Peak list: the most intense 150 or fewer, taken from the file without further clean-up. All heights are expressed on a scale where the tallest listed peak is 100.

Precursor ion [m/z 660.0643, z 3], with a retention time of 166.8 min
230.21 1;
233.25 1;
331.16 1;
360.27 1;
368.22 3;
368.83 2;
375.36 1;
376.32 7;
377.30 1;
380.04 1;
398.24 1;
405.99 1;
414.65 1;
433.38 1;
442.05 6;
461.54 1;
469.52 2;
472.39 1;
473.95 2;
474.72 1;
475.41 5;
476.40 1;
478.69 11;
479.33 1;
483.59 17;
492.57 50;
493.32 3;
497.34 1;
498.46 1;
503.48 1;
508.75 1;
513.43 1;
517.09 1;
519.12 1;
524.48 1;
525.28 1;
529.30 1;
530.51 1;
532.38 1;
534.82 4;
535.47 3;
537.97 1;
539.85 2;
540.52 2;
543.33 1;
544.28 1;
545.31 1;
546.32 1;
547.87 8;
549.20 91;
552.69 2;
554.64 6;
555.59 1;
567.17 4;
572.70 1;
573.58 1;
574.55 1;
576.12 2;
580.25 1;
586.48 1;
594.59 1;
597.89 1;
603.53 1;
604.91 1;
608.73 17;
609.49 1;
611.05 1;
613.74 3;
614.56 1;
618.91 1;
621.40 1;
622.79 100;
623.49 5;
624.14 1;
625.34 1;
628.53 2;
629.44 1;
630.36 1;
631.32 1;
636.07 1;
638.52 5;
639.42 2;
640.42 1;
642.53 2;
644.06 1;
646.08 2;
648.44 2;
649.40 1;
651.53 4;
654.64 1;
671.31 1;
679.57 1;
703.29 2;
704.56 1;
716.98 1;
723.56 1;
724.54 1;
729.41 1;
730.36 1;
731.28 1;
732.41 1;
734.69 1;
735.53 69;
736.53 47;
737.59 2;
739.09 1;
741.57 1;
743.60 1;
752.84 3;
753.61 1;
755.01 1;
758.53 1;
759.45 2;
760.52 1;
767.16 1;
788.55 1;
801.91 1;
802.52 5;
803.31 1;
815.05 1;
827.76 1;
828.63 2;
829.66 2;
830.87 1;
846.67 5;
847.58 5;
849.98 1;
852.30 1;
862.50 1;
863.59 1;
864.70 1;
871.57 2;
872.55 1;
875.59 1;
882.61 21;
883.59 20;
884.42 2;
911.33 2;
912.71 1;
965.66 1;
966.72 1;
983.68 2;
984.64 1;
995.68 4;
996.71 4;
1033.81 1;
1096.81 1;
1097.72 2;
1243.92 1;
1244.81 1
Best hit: [+229.1629]-TILTTSHLFPYVK[+229.1629]
Certainty: 0.99
Elemental formula: C89[13C]8H154N18[15N]2O23 | Explained intensity: 60% | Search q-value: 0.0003 | From protein: Dedicator of cytokinesis protein 10 (DOCK10, Q96BY6) | Position in protein: 2001-2013 | Protein's organism: Homo sapiens
Fragment annotation: 376.32 [y1], 475.41 [y2], 638.52 [y3], 735.53 [y4], 368.22 [y4++], 882.61 [y5], 442.05 [y5++], 995.68 [y6], 567.17 [y7++], 846.67 [b6], 492.57 [b7++], 549.20 [b8++], 622.79 [b9++], 828.63 [b6-H2O], 483.59 [b7-H2O++], 539.85 [b8-H2O++], 377.30 [y1 iso1], 476.40 [y2 iso1], 639.42 [y3 iso1]

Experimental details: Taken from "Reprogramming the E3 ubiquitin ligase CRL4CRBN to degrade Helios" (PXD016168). Organism(s): Homo sapiens. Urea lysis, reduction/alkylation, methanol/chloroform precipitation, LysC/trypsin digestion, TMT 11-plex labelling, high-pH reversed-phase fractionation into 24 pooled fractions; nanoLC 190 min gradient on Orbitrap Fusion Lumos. Experimental condition: run type: fraction series; strain: Jurkat; material: cells; health: T-cell acute lymphoblastic leukemia cell line; time: 4 hours; tmt channels: vehicle (DMSO) x3, ALV1 1 µM, ALV2 1 µM; fraction: 18. The proteins underwent trypsin digestion. Tandem mass spectra were obtained on Orbitrap Fusion Lumos by means of CID fragmentation. MS2 resolution: low (0.5 m/z tolerance).